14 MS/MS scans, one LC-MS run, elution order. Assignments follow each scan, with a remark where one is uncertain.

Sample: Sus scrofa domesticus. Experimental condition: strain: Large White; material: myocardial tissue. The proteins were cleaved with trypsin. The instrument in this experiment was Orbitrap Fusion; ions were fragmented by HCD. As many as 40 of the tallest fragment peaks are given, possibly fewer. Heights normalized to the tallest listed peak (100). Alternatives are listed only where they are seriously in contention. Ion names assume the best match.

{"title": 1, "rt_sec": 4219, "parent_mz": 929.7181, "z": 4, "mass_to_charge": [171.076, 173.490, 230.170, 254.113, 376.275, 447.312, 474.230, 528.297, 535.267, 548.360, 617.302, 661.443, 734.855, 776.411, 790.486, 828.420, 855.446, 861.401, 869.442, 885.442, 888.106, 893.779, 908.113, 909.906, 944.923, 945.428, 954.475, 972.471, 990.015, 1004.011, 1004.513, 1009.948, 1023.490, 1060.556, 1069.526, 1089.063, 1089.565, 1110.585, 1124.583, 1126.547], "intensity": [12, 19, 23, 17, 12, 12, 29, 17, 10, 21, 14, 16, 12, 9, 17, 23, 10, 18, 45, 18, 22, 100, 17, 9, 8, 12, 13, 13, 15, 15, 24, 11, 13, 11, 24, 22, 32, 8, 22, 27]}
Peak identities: y4 474.230 | y8 828.420 | y9 885.442 | y10 972.471 | y11 1069.526 | y11++ 535.267 | y12 1126.547 | y16++ 734.855 | b4 528.297 | b9 1023.490 | b12++ 776.411 | b14++ 869.442 | b16++ 954.475 | b17++ 1004.011 | b18++ 1060.556 | b19++ 1089.063 | b20++ 1124.583 | internal GP[Oxidation] 171.076 | whole tag 230.170 | b17++ isotope 1004.513 | b19++ isotope 1089.565
Top candidate: [TMT6plex]-GPSGP[Oxidation]P[Oxidation]GPDGNK[TMT6plex]GEP[Oxidation]GVLGAP[Oxidation]GTAGPSGPSGLP[Oxidation]GER
P(correct): 20%
Close rivals: [TMT6plex]-GPSGPP[Oxidation]GP[Oxidation]DGNK[TMT6plex]GEP[Oxidation]GVLGAP[Oxidation]GTAGPSGPSGLP[Oxidation]GER (prob. 20%); none of these (prob. 60%)
Localization is not certain.

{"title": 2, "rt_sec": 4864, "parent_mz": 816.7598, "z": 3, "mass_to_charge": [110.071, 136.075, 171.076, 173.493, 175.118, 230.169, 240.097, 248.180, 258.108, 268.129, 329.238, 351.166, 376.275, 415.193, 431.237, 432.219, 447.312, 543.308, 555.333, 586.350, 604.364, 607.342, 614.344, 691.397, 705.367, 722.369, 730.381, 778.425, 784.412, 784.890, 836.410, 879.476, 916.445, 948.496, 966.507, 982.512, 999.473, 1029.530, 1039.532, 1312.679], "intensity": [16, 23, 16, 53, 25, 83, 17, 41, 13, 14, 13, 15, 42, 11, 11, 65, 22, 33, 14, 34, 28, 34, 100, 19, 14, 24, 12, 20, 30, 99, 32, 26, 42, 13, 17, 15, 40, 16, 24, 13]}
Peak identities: y1 175.118 | y4 432.219 | y7 730.381 | y9 916.445 | y10 1029.530 | y13 1312.679 | y14++ 705.367 | b4 543.308 | b5 614.344 | b7 784.412 | b9 982.512 | b10 1039.532 | y4-NH3 415.193 | a5 586.350 | internal P[Oxidation]GS-H2O 240.097 | internal P[Oxidation]GS 258.108 | internal P[Oxidation]GP 268.129 | whole tag 230.169
Top candidate: [TMT6plex]-GAQGAP[Oxidation]GPTGPP[Oxidation]GLIGEQGIP[Oxidation]GSR
P(correct): 40%
Close rivals: none of these (prob. 60%)

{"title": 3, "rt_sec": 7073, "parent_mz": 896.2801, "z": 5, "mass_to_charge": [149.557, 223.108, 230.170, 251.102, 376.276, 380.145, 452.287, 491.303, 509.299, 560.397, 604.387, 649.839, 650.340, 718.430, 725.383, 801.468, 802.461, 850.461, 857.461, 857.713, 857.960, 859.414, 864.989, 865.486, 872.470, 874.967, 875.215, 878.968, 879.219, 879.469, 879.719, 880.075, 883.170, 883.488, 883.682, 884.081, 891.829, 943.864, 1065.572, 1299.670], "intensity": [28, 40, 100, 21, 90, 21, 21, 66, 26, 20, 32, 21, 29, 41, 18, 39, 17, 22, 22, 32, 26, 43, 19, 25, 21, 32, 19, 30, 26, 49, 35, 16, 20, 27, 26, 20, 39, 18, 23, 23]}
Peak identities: y1 376.276 | y2 491.303 | y3 604.387 | y4 718.430 | b14++ 859.414 | b16+++ 725.383 | y5-CH4SO 801.468 | whole tag 230.170
Top candidate: [TMT6plex]-AC[Carbamidomethyl]ALSIAESC[Carbamidomethyl]RPGDK[TMT6plex]VPSIK[TMT6plex]PNAGEESVM[Oxidation]NLDK[TMT6plex] isolated at M+1
P(correct): 40%
Close rivals: [TMT6plex]-AC[Carbamidomethyl]ALSIAESC[Carbamidomethyl]RPGDK[TMT6plex]VPSIK[TMT6plex]P[Oxidation]NAGEESVMNLDK[TMT6plex] isolated at M+1 (prob. 10%); [TMT6plex]-AC[Carbamidomethyl]ALSIAESC[Carbamidomethyl]RPGDK[TMT6plex]VP[Oxidation]SIK[TMT6plex]PNAGEESVMNLDK[TMT6plex] isolated at M+1 (prob. 10%); none of these (prob. 40%)
Localization is not certain.

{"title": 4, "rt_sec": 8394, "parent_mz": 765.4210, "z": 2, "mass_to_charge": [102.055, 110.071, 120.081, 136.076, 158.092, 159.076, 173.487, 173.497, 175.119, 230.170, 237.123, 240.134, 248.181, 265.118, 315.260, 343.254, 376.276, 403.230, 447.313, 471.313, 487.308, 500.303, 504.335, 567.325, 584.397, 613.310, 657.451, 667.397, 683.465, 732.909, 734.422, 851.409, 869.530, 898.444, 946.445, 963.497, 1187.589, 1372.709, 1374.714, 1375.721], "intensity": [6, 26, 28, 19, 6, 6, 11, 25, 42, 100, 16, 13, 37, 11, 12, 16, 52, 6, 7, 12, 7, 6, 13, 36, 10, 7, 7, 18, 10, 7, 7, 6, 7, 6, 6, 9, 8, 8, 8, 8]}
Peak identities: y1 175.119 | y3 403.230 | y7 946.445 | y9 1187.589 | b1 343.254 | b2 471.313 | b3 584.397 | b4 683.465 | b5 869.530 | y1-NH3 158.092 | a1 315.260 | imm E 102.055 | whole tag 230.170
Top candidate: [TMT6plex]-IQLVE[Carbamidomethyl]EELDR
P(correct): 70%
Close rivals: none of these (prob. 30%)

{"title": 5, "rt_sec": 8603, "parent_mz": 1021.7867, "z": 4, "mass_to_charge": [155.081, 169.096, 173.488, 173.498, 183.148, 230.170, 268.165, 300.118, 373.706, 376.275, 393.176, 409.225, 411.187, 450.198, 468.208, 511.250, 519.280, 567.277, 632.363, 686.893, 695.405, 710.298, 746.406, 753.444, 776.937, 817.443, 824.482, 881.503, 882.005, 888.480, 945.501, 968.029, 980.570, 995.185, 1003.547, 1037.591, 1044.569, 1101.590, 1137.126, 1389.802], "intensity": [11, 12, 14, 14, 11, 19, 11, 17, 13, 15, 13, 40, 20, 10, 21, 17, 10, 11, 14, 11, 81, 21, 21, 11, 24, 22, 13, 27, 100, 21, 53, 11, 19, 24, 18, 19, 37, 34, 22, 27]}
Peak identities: y1 376.275 | y11 1389.802 | y11++ 695.405 | y12++ 776.937 | y14++ 882.005 | y16++ 968.029 | y17++ 1003.547 | y20++ 1137.126 | b3 519.280 | b4 632.363 | b5 746.406 | b6 817.443 | b7 888.480 | b8 945.501 | b9 1044.569 | b10 1101.590 | y11-NH3++ 686.893 | b6-CH4SO 753.444 | b7-CH4SO 824.482 | b8-CH4SO 881.503 | b9-CH4SO 980.570 | b10-CH4SO 1037.591 | internal GP 155.081 | internal PA 169.096 | internal PAV 268.165 | internal PSD 300.118 | internal PPSE 411.187 | internal PSDPA 468.208 | internal PAVAGD 511.250 | internal PSDPAV 567.277 | whole tag 230.170
Top candidate: [TMT6plex]-AM[Oxidation]AINAAGVGPPSEPSDPAVAGDPIYPPGPPSRPEVK[TMT6plex] isolated at M+1
P(correct): 90%

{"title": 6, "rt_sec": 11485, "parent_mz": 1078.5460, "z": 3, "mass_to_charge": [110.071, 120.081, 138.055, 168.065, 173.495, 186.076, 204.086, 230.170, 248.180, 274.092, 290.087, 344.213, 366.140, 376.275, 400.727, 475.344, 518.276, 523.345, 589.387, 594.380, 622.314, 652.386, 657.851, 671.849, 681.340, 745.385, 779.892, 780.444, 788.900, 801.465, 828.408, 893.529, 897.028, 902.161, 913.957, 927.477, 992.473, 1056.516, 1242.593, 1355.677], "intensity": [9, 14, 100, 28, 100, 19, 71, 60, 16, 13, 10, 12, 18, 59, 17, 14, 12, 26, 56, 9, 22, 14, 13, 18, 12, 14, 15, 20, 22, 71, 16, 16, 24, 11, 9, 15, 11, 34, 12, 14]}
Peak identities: y1 376.275 | y2 523.345 | y3 652.386 | y4 780.444 | y5 893.529 | b4++ 400.727 | b9++ 622.314 | b10++ 671.849 | b11++ 745.385 | b12++ 788.900 | b15++ 992.473 | b12-H2O++ 779.892 | imm F 120.081 | whole tag 230.170
Top candidate: [TMT6plex]-K[Succinyl]RADGANSNVFSMFEQTQIQEFK[TMT6plex]
P(correct): 80%
Close rivals: none of these (prob. 20%)

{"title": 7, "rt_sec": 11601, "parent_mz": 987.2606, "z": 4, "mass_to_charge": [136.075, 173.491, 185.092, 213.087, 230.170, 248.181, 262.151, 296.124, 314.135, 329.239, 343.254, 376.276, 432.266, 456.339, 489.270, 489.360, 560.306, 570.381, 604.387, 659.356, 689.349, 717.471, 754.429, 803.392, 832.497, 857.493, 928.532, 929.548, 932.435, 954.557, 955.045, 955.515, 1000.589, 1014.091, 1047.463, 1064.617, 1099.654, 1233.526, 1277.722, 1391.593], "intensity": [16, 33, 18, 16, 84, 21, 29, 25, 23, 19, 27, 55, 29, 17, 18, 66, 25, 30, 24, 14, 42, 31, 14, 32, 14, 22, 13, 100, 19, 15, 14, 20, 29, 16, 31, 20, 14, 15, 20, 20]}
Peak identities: y1 376.276 | y2 489.360 | y3 604.387 | y4 717.471 | y5 832.497 | y6 929.548 | y7 1000.589 | y8 1099.654 | y15++ 1014.091 | y16++ 1064.617 | y20++ 1277.722 | b1 329.239 | b2 489.270 | b3 560.306 | b4 689.349 | b5 803.392 | b6 932.435 | b7 1047.463 | b9 1233.526 | b11 1391.593 | internal PS 185.092 | internal PD 213.087 | internal PSE-H2O 296.124 | internal PSE 314.135 | internal AK[TMT6plex]DD 659.356 | whole tag 230.170
Top candidate: [TMT6plex]-VC[Carbamidomethyl]AENEN[Deamidated]GEGTPSEITAVAK[TMT6plex]DDVVAPDLDLK[TMT6plex] isolated at M+1
P(correct): 90%

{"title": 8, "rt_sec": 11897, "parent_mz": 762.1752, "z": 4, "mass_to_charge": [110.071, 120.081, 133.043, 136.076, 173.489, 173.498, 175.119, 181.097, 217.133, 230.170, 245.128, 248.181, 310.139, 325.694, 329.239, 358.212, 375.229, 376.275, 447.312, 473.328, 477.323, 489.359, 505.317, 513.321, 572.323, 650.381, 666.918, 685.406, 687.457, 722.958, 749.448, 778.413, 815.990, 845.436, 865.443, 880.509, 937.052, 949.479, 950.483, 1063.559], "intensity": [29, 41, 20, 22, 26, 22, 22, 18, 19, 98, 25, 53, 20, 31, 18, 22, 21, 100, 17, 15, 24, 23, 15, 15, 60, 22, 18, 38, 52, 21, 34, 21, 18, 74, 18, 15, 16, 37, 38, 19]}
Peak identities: y1 376.275 | y2 477.323 | y4 687.457 | y9++ 722.958 | y11++ 815.990 | y12++ 880.509 | y13++ 937.052 | b3 572.323 | b4 685.406 | b5 845.436 | imm C(cam) 133.043 | whole tag 230.170
Top candidate: [TMT6plex]-DLNLC[Carbamidomethyl]PTELEADLGK[TMT6plex]TEPLTK[TMT6plex] isolated at M+1
P(correct): 99%

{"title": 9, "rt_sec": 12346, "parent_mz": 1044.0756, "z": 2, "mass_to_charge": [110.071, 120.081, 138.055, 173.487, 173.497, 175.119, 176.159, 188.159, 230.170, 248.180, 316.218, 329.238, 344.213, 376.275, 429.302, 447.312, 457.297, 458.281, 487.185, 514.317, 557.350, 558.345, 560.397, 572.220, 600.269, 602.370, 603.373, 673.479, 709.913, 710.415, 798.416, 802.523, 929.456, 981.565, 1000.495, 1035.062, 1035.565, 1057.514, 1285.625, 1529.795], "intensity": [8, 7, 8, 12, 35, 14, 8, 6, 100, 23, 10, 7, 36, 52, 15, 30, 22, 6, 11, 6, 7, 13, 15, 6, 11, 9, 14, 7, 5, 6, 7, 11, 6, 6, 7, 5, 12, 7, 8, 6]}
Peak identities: y1 376.275 | y2 447.312 | y3 560.397 | y4 673.479 | y5 802.523 | y12 1529.795 | b1 344.213 | b2 457.297 | b3 558.345 | b5 798.416 | b6 929.456 | b7 1000.495 | b8 1057.514 | b10 1285.625 | a1 316.218 | a2 429.302 | p-H2O++ 1035.062 | p-NH3++ 1035.565 | whole tag 230.170
Top candidate: [TMT6plex]-NLTE[Dehydrated]EMAGLDEIIAK[TMT6plex]
P(correct): 45%
Close rivals: [TMT6plex]-NLTEE[Dehydrated]MAGLDEIIAK[TMT6plex] (prob. 45%)
Localization is not certain.

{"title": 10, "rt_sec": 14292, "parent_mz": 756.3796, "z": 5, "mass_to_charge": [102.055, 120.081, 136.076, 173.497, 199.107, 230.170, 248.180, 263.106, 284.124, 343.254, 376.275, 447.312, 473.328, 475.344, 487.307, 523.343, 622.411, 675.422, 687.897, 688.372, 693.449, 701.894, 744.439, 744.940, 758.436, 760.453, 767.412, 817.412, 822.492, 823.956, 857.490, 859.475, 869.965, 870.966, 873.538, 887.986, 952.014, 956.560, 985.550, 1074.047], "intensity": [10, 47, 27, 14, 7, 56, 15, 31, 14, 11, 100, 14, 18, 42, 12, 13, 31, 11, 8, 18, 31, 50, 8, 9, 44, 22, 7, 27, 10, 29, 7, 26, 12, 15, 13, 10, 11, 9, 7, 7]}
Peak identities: y1 376.275 | y2 475.344 | y3 622.411 | y4 693.449 | y5 822.492 | y6 985.550 | b1 343.254 | b4 688.372 | b5 817.412 | b8++ 701.894 | b9++ 758.436 | b10++ 823.956 | b11++ 859.475 | b12++ 887.986 | b13++ 952.014 | b15++ 1074.047 | internal EK[TMT6plex] 487.307 | imm E 102.055 | imm F 120.081 | imm Y 136.076 | whole tag 230.170
Top candidate: [TMT6plex]-LTEDEVEK[TMT6plex]LMAGQEDSN[Deamidated]GC[Carbamidomethyl]INYEAFVK[TMT6plex]
P(correct): 75%
Close rivals: [TMT6plex]-LTEDEVEK[TMT6plex]LMAGQEDSNGC[Carbamidomethyl]IN[Deamidated]YEAFVK[TMT6plex] (prob. 15%)

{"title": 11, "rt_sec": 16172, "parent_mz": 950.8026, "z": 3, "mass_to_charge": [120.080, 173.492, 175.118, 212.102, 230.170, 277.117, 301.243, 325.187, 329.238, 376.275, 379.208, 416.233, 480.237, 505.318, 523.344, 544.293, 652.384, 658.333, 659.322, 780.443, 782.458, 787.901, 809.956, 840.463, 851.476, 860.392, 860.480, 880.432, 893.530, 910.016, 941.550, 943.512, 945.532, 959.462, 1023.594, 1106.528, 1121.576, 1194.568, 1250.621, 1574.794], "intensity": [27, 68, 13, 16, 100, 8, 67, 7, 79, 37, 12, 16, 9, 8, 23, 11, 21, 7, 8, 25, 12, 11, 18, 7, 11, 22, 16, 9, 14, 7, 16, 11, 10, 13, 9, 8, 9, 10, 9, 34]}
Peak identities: y1 376.275 | y2 523.344 | y3 652.384 | y4 780.443 | y5 893.530 | b2 416.233 | b4 544.293 | b5 658.333 | b7 860.392 | b8 959.462 | b9 1106.528 | imm F 120.080 | whole tag 230.170
Top candidate: [TMT6plex]-ADGANSN[Deamidated]VFSMFEQTQIQEFK[TMT6plex]
P(correct): 60%
Close rivals: [TMT6plex]-ADGAN[Deamidated]SNVFSMFEQTQIQEFK[TMT6plex] (prob. 35%)
Localization is not certain.

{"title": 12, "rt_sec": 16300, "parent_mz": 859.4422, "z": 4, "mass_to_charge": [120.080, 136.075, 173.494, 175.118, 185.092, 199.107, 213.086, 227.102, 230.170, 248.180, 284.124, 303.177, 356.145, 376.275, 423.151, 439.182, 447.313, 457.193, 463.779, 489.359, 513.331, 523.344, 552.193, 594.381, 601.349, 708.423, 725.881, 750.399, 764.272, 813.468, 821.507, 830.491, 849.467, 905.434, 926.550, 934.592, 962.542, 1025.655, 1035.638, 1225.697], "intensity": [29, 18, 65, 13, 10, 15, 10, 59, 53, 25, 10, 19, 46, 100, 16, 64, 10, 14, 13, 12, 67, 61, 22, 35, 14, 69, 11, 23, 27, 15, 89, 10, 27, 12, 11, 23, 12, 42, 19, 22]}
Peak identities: y1 376.275 | y2 523.344 | imm F 120.080 | imm Y 136.075 | whole tag 230.170
Top candidate: [TMT6plex]-ENM[Oxidation]VYQFQVAAMNIAGLGEPSAVSASFK[TMT6plex] isolated at M+1
P(correct): 35%
Close rivals: [TMT6plex]-ENMVYQFQVAAM[Oxidation]NIAGLGEPSAVSASFK[TMT6plex] isolated at M+1 (prob. 10%); none of these (prob. 55%)
Localization is not certain.

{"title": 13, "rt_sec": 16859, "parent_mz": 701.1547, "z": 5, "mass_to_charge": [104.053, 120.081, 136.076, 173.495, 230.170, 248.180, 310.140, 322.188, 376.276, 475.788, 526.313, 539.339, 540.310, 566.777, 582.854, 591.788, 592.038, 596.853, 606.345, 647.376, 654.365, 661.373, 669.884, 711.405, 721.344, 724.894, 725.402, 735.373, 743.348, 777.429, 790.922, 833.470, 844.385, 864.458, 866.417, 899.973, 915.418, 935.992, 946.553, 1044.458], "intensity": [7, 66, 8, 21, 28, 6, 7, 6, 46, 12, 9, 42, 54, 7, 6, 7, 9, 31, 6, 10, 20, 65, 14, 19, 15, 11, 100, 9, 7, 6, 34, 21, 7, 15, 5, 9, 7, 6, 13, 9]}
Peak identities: y1 376.276 | y2 539.339 | y3 654.365 | b4++ 475.788 | b5++ 540.310 | b6++ 596.853 | b7++ 661.373 | b8++ 725.402 | b9++ 790.922 | b10++ 864.458 | b11++ 899.973 | imm M 104.053 | imm F 120.081 | imm Y 136.076 | whole tag 230.170
Top candidate: [TMT6plex]-FSK[TMT6plex]EEIEQMFAAFPPDVTGNLDYK[TMT6plex] + a calcium ion in place of two protons (+37.947 Da) (site open)
P(correct): 90%

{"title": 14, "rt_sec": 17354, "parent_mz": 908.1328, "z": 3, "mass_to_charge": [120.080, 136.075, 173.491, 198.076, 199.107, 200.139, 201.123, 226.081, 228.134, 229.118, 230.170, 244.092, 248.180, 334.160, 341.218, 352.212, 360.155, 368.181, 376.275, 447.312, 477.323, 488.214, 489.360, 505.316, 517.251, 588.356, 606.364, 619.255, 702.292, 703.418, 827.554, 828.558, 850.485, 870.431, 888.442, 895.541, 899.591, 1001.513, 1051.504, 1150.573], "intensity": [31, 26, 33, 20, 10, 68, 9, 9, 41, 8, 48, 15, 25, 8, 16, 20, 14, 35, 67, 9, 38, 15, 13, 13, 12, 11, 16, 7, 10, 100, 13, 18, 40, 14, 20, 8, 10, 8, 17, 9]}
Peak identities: y1 376.275 | y2 477.323 | y3 606.364 | y4 703.418 | y4++ 352.212 | y5 850.485 | b2 228.134 | b3 341.218 | y3-H2O 588.356 | a2 200.139 | internal DL-CO 201.123 | internal DL 229.118 | internal DQ 244.092 | internal PFD 360.155 | internal PFDQ 488.214 | internal PFDQM 619.255 | imm F 120.080 | whole tag 230.170
Top candidate: NIIPFDQMTIEDLNEVFPETK[TMT6plex]
P(correct): 90%